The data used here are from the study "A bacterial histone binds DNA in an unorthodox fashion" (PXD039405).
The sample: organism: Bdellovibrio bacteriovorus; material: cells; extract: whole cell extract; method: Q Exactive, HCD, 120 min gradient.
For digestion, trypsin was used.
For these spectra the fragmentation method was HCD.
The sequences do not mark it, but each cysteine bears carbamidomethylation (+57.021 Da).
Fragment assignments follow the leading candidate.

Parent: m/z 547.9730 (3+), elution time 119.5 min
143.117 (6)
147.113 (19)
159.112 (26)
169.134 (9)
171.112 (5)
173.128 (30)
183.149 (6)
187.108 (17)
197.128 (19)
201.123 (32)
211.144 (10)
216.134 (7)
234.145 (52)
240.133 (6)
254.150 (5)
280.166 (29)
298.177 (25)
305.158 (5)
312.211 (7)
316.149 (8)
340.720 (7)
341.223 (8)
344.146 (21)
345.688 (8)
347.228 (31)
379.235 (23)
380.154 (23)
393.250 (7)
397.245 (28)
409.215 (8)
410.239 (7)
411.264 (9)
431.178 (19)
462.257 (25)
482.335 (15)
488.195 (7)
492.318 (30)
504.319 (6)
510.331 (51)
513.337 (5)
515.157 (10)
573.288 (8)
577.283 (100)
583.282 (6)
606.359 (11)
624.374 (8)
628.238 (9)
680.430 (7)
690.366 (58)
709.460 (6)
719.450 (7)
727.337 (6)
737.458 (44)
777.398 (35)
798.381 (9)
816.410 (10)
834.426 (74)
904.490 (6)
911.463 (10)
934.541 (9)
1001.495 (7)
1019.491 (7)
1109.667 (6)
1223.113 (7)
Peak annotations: 147.113 = y1 +K, 234.145 = y2 +S, 347.228 = y3 +I, 462.257 = y4 +D, 577.283 = y5 +D, 690.366 = y6 +L, 345.688 = y6^2, 777.398 = y7 +S, 834.426 = y8 +G, 1019.491 = y11 +GGA, 211.144 = b2 +IP, 411.264 = b4 +VT, 510.331 = b5 +V, 680.430 = b7 +LG, 737.458 = b8 +G, 216.134 = y2-H2O, 816.410 = y8-H2O, 1001.495 = y11-H2O, 393.250 = b4-H2O, 492.318 = b5-H2O, 719.450 = b8-H2O, 934.541 = b11-H2O, 183.149 = a2, 482.335 = a5, 709.460 = a8, 143.117 = LG-CO internal, 169.134 = PV-CO internal, 171.112 = LG internal, 173.128 = VT-CO internal, 197.128 = PV internal, 201.123 = VT internal, 280.166 = PVT-H2O internal, 298.177 = PVT internal, 316.149 = SLD internal, 344.146 = LDD internal, 397.245 = PVTV internal, 431.178 = SLDD internal
Candidate peptides:
1. IPVTVLGGAGSLDDISK - 0.99
Formula: C72H124N18O25
Mass error: -0.8 ppm
Explained intensity: 77%
Bond coverage: 14 of 16
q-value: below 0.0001
Protein: imidazole glycerol-phosphate synthase (hisF, Q6MME3)
Position in protein: 198-214
Protein's organism: Bdellovibrio bacteriovorus